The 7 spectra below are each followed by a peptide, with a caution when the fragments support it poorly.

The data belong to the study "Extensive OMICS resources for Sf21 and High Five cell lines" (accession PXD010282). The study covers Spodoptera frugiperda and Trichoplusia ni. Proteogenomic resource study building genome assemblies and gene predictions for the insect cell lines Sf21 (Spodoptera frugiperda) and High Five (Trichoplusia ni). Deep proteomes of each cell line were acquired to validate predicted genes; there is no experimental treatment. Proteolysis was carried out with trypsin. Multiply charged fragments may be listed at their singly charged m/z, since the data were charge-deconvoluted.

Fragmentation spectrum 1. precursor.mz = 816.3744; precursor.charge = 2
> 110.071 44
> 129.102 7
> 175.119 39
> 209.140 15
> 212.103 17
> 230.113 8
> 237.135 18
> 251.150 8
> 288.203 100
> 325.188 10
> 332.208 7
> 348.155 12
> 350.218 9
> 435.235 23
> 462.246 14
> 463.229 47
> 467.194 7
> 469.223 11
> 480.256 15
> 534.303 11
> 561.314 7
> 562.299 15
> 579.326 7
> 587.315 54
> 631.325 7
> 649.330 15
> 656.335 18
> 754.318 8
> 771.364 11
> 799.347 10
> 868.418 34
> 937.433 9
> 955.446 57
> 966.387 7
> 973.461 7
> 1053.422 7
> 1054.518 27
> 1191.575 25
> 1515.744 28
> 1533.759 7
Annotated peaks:
* 175.119 = y1 +R
* 288.203 = y2 +L
* 587.315 = y5 +PSD
* 754.318 = y6 +S(+79.97)
* 966.387 = y8 +PD
* 1053.422 = y9 +S
* 230.113 = b2 +QT
* 480.256 = b4 +IH
* 579.326 = b5 +V
* 656.335 = y6-H3PO4
* 771.364 = y7-H3PO4
* 868.418 = y8-H3PO4
* 955.446 = y9-H3PO4
* 1054.518 = y10-H3PO4
* 1191.575 = y11-H3PO4
* 212.103 = b2-H2O
* 325.188 = b3-H2O
* 462.246 = b4-H2O
* 463.229 = b4-NH3
* 561.314 = b5-H2O
* 562.299 = b5-NH3
* 649.330 = b6-NH3
* 209.140 = HV-CO internal
* 237.135 = HV internal
* 251.150 = IH internal
* 350.218 = IHV internal
* 110.071 = imm(H)
Proposed peptide: QTIHVSPDS(+79.97)PSDLR
Match probability: 0.99
Mass error: -0.6 ppm
Observed mass: 1630.734 Da
Residues whose order the peaks leave open: Q1-T2, I3-H4, P7-D8, P10-D12

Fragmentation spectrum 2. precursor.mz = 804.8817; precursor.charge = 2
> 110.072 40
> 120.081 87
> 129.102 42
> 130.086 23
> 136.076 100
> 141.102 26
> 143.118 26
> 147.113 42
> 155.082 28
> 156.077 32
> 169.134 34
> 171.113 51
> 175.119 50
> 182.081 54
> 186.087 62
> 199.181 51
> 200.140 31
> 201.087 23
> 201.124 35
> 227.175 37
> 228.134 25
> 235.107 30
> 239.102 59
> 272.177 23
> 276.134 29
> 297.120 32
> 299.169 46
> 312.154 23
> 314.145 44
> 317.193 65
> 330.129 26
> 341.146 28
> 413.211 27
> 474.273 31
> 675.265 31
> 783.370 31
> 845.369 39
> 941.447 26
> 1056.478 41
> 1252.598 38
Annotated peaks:
* 182.081 = y1 +Y
* 239.102 = y2 +G
* 171.113 = b2 +VA
* 675.265 = b6
* 845.369 = b8 +VA
* 143.118 = a2
* 299.169 = LGQ internal
* 314.145 = GQQ internal
* 330.129 = AEE internal
* 413.211 = GQQV internal
* 136.076 = imm(Y)
Proposed peptide: VAEEMDVALGQQVGY
Match probability: 0.85
Mass error: -0.8 ppm
Observed mass: 1607.749 Da
Peptide ends: one end was not made by the enzyme
Residues whose order the peaks leave open: V1-A2, E3-D6, V7-A8, L9-V13

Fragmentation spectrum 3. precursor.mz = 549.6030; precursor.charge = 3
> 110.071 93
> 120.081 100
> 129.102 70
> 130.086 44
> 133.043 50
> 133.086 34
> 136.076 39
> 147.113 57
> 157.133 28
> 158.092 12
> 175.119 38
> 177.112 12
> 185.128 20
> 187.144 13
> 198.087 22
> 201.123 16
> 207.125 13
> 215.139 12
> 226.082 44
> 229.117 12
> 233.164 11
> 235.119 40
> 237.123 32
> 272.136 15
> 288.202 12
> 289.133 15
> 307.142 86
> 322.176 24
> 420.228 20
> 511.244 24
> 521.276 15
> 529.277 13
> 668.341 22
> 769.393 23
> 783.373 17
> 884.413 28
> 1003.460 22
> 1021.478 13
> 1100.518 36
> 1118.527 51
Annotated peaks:
* 147.113 = y1 +K
* 307.142 = y2 +C(+57.02)
* 420.228 = y3 +L
* 521.276 = y4 +T
* 668.341 = y5 +F
* 783.373 = y6 +D
* 884.413 = y7 +T
* 1021.478 = y8 +H
* 511.244 = y8²⁺
* 1118.527 = y9 +P
* 185.128 = b2 +AL
* 529.277 = b5 +T(-18.01)NF
* 129.102 = y1-H2O
* 130.086 = y1-NH3
* 289.133 = y2-H2O
* 1003.460 = y8-H2O
* 1100.518 = y9-H2O
* 157.133 = a2
* 187.144 = TL-CO internal
* 198.087 = T(-18.01)N internal
* 207.125 = PH-CO internal
* 215.139 = TL internal
* 235.119 = PH internal
* 110.071 = imm(H)
* 120.081 = imm(F)
* 133.043 = imm(C(cam))
Proposed peptide: ALT(-18.01)NFPHTDFTLC(+57.02)K
Match probability: 0.85
Mass error: -3.1 ppm
Observed mass: 1645.787 Da
Residues whose order the peaks leave open: A1-L2, T3-F5

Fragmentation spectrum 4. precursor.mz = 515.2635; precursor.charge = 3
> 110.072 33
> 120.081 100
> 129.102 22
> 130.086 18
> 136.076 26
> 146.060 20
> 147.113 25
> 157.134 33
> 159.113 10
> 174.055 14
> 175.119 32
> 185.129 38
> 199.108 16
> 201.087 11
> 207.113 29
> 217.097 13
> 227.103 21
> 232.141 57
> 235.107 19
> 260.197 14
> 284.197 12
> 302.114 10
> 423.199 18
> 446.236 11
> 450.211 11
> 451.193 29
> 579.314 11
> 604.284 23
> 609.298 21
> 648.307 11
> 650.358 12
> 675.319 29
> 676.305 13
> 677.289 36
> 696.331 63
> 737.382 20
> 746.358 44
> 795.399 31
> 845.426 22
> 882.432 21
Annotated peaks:
* 147.113 = y1 +K
* 260.197 = y2 +L
* 579.314 = y4 +EW(+3.99)
* 737.382 = y6 +SA
* 129.102 = y1-H2O
* 130.086 = y1-NH3
* 450.211 = b4-H2O
* 451.193 = b4-NH3
* 676.305 = b6-H2O
* 677.289 = b6-NH3
* 110.072 = imm(H)
Proposed peptide: QTTHPELSAEW(+3.99)LK
Match probability: 0.40
Observed mass: 1542.769 Da

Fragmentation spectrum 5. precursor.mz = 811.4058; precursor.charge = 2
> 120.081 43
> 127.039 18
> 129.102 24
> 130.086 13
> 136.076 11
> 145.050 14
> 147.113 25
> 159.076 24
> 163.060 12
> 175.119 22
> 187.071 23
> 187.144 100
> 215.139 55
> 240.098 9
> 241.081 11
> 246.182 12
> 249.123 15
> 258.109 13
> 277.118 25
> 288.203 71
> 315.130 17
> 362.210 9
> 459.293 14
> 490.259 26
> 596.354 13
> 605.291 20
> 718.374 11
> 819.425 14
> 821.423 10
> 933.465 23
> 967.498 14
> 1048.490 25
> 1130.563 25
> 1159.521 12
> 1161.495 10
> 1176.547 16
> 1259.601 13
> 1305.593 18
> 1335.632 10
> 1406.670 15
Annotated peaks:
* 147.113 = y1 +K
* 246.182 = y2 +V
* 459.293 = y5 +GGV
* 596.354 = y6 +H
* 967.498 = y9 +EQN
* 1130.563 = y10 +Y
* 1259.601 = y11 +E
* 1406.670 = y12 +F
* 215.139 = b2 +TL
* 362.210 = b3 +F
* 129.102 = y1-H2O
* 130.086 = y1-NH3
* 821.423 = y8-NH3
* 187.144 = a2
* 240.098 = EQ-H2O internal
* 249.123 = FE-CO internal
* 258.109 = EQ internal
* 277.118 = FE internal
* 120.081 = imm(F)
* 136.076 = imm(Y)
Proposed peptide: TLFEYEQNHGGVVK as its M+1 isotope
Match probability: 0.99
Source protein: Protoporphyrinogen oxidase (LOC118268471, A0A2H1WFD0)
Observed mass: 1620.797 Da (M+1 peak)
Residues whose order the peaks leave open: T1-L2, E6-N8, G10-V12

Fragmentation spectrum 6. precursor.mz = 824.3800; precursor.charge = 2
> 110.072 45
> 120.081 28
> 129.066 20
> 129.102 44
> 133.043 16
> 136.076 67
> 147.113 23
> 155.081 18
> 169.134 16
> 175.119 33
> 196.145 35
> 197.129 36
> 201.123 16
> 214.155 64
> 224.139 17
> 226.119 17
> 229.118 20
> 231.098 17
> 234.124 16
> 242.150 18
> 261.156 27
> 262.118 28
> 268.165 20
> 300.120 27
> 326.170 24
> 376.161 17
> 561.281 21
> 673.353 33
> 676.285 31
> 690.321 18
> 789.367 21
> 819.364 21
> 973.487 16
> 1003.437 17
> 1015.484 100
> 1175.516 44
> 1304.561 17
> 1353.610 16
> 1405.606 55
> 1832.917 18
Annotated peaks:
* 175.119 = y1 +R
* 561.281 = y4 +WAE
* 690.321 = y5 +E
* 819.364 = y6 +E
* 1015.484 = y8 +PV
* 1175.516 = y9 +C(+57.02)
* 1304.561 = y10 +E
* 1405.606 = y11 +T
* 242.150 = b2 +QI
* 224.139 = b2-H2O
* 326.170 = b3-NH3
* 214.155 = a2
* 133.043 = imm(C(cam))
Proposed peptide: QITEC(+57.02)PVEEWAER as its M+1 isotope
Match probability: 0.99
Source protein: Myosin-I heavy chain isoform X1 (LOC118275869, A0A9R0EQR9)
Observed mass: 1646.745 Da (M+1 peak)
Residues whose order the peaks leave open: Q1-I2, P6-V7, W10-E12

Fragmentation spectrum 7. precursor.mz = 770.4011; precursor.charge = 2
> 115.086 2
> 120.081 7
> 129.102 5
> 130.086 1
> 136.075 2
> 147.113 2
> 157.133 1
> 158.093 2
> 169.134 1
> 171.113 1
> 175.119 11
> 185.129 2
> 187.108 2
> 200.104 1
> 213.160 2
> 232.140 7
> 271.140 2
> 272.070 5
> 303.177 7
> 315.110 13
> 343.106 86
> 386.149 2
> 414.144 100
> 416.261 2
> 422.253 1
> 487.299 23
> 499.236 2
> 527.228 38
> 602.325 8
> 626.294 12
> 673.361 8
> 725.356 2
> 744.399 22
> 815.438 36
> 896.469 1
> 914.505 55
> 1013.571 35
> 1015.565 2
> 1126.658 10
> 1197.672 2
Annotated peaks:
* 175.119 = y1 +R
* 232.140 = y2 +G
* 303.177 = y3 +A
* 416.261 = y4 +L
* 487.299 = y5 +A
* 602.325 = y6 +D
* 673.361 = y7 +A
* 744.399 = y8 +A
* 815.438 = y9 +A
* 914.505 = y10 +V
* 1013.571 = y11 +V
* 1126.658 = y12 +L
* 272.070 = b3 +C(+39.99)AG
* 343.106 = b4 +A
* 414.144 = b5 +A
* 527.228 = b6 +L
* 626.294 = b7 +V
* 158.093 = y1-NH3
* 315.110 = a4
* 386.149 = a5
* 499.236 = a6
* 157.133 = AL-CO internal
* 171.113 = VA internal
* 185.129 = AL internal
* 200.104 = AGA internal
* 213.160 = LV internal
* 271.140 = AGAA internal
Proposed peptide: C(+39.99)AGAALVVAAADALAGR
Match probability: 0.70
Observed mass: 1538.788 Da